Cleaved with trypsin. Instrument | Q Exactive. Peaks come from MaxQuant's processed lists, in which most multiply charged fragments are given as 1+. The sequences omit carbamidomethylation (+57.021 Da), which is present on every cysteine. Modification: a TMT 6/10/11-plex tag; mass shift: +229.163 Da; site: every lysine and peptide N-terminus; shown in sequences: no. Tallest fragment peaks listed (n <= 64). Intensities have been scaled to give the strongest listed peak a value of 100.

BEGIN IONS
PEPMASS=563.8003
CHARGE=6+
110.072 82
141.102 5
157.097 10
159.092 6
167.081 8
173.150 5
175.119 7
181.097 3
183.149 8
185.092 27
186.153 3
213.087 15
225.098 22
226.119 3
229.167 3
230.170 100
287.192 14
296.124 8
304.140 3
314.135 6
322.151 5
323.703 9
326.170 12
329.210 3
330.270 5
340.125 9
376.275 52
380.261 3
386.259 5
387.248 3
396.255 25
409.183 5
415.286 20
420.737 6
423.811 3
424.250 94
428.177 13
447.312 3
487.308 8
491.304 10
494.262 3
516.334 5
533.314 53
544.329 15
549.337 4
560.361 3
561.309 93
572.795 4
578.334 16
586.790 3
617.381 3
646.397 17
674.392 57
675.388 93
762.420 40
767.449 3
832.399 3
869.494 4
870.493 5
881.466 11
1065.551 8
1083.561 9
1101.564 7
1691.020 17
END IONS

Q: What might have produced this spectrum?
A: GHHLPSENLGKEPLDPDPSHSPSDK (0.99)

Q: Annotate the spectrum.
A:
- y1, 376.28
- y2, 491.30
- y3, 578.33
- y4, 675.39
- y5, 762.42
- y8, 1083.56
- b1, 287.19
- b2, 424.25
- b3, 561.31
- b4, 674.39
- b7 2+, 494.26
- b8, 1101.56
- y6-H2O, 881.47
- y8-H2O, 1065.55
- b6-H2O 2+, 420.74
- a2, 396.26
- a3, 533.31
- a4, 646.40
- internal-PS-CO, 157.10
- internal-PS-H2O, 167.08
- internal-PS, 185.09
- internal-DP, 213.09
- internal-SH, 225.10
- internal-PSE-H2O, 296.12
- internal-PSH-H2O, 304.14
- internal-PSE, 314.14
- internal-PSH, 322.15
- internal-PLD, 326.17
- internal-PSHS, 409.18
- internal-GK, 415.29
- internal-PSEN, 428.18
- internal-KE, 487.31
- internal-GKE, 544.33
- immonium H, 110.07
- whole tag, 230.17

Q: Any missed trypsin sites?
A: 1 skipped, after K11.